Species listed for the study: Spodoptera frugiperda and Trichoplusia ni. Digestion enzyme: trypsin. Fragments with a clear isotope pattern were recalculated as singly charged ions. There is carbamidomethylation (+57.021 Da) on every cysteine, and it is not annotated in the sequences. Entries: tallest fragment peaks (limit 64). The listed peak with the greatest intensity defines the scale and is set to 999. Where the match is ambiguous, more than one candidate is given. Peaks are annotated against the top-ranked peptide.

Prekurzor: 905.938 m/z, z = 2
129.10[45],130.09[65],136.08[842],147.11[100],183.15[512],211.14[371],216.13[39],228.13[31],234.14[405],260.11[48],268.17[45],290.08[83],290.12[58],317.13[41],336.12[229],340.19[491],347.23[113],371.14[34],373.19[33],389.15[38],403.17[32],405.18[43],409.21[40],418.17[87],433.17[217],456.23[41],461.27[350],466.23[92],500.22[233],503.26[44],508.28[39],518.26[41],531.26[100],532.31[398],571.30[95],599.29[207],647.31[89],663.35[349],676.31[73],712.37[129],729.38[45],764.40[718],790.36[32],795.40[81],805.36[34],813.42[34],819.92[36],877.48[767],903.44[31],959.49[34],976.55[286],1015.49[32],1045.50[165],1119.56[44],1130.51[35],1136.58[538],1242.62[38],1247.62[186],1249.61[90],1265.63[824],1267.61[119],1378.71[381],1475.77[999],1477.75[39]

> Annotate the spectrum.
147.11 = y1 +K | 234.14 = y2 +S | 347.23 = y3 +I | 461.27 = y4 +N | 532.31 = y5 +A | 663.35 = y6 +M | 764.40 = y7 +T | 877.48 = y8 +L | 976.55 = y9 +V | 1136.58 = y10 +C | 1265.63 = y11 +E | 1378.71 = y12 +L | 1475.77 = y13 +P | 819.92 = y14++ +Y | 336.12 = b3 +GDY | 433.17 = b4 +P | 129.10 = y1-H2O | 130.09 = y1-NH3 | 216.13 = y2-H2O | 1119.56 = y10-NH3 | 1247.62 = y11-H2O | 729.38 = y13-H2O++ | 1130.51 = b10-H2O | 405.18 = a4 | 183.15 = int. PL-CO | 211.14 = int. PL | 228.13 = int. NI | 260.11 = int. CV | 290.08 = int. EC | 317.13 = int. MAN | 340.19 = int. PLE | 371.14 = int. ECV-H2O | 373.19 = int. CVL | 389.15 = int. ECV | 403.17 = int. LEC | 418.17 = int. TMAN | 500.22 = int. PLEC | 599.29 = int. PLECV | 712.37 = int. PLECVL | 136.08 = imm. Y

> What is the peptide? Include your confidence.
{"GDYPLECVLTMANISK": 0.99}

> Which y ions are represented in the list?
y1, y2, y3, y4, y5, y6, y7, y8, y9, y10, y11, y12, y13 and y14.

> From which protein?
Pyruvate kinase (LOC113500423, A0A7E5W8P4, Trichoplusia ni), residues 373 to 388.

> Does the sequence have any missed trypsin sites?
No, none.

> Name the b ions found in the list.
b3 and b4.